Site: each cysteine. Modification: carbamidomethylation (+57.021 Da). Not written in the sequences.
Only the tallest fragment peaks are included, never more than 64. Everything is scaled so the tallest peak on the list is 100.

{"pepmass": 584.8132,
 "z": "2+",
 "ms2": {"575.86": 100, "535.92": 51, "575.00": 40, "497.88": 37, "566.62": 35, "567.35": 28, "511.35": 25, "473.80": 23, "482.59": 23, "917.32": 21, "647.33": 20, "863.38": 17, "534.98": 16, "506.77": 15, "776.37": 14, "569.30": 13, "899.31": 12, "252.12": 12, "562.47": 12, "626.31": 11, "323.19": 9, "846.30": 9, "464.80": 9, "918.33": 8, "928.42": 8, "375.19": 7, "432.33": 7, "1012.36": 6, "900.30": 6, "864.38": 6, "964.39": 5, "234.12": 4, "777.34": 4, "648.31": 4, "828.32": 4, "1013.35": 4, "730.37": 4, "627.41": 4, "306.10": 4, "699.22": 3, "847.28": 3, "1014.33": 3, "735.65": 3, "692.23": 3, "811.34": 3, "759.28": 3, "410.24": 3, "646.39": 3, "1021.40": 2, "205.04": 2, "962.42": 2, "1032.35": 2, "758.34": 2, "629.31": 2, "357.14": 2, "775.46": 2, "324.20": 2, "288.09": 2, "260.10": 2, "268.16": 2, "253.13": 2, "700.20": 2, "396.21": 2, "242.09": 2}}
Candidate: FGTSETSK(+8.01)APK(+8.01) (confidence 99%)
Modified residues: a heavy SILAC label on K8 and a heavy SILAC label on K11; Molecular formula: C38[13C]12H81N9[15N]4O18; Error: +1.0 ppm; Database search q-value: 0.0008; Protein match: E3 SUMO-protein ligase RanBP2 (RANBP2, P49792); Location: 1586-1596; Organism: Homo sapiens; Measured neutral mass: 1167.612 Da
Interpreted peaks:
- 205.04: b2
- 234.12: y2-H2O
- 252.12: y2
- 288.09: b3-H2O
- 323.19: y3
- 375.19: b4-H2O
- 432.33: y8++
- 473.80: y9-H2O++
- 482.59: y9++
- 511.35: y10++
- 575.86: p-H2O++
- 629.31: y6-H2O
- 647.33: y6
- 648.31: y6 isotope
- 692.23: b7-H2O
- 758.34: y7-H2O
- 759.28: y7-NH3
- 776.37: y7
- 777.34: y7 isotope
- 828.32: b8-H2O
- 846.30: b8
- 847.28: b8 isotope
- 863.38: y8
- 864.38: y8 isotope
- 899.31: b9-H2O
- 917.32: b9
- 918.33: b9 isotope
- 964.39: y9
- 1021.40: y10

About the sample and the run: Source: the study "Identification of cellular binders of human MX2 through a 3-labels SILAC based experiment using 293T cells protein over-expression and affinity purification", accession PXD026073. Derived from Homo sapiens. Experimental condition: strain: 293T; material: cell lysate; extract: streptavidin affinity purification. For digestion, trypsin was used. Acquisition was done on LTQ Orbitrap Velos. MS2 resolution: low (0.5 m/z tolerance).